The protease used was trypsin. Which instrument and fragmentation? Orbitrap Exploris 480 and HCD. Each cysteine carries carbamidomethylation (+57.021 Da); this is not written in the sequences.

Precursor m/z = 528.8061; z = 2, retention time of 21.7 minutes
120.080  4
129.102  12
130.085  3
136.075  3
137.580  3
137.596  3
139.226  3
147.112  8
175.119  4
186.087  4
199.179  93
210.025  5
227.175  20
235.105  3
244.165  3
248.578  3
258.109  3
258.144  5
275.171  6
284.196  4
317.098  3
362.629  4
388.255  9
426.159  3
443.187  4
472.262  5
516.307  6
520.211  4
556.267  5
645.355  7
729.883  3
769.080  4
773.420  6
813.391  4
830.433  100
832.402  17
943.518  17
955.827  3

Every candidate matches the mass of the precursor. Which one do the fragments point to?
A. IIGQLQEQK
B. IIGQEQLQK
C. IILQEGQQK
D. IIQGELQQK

Answer: B
Matched b and y ions stand at 9 for A, 11 for B, 6 for C and 8 for D.

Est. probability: 0.99
Peak labels:
y1-H2O: 129.10
y1-NH3: 130.09
y1: 147.11
int GQ: 186.09
a2: 199.18
b2: 227.18
int QE: 258.11
y2-NH3: 258.14
y2: 275.17
b3: 284.20
y3: 388.26
int GQEQ: 443.19
y8++: 472.26
y4: 516.31
y5: 645.36
y6: 773.42
y7: 830.43
y8: 943.52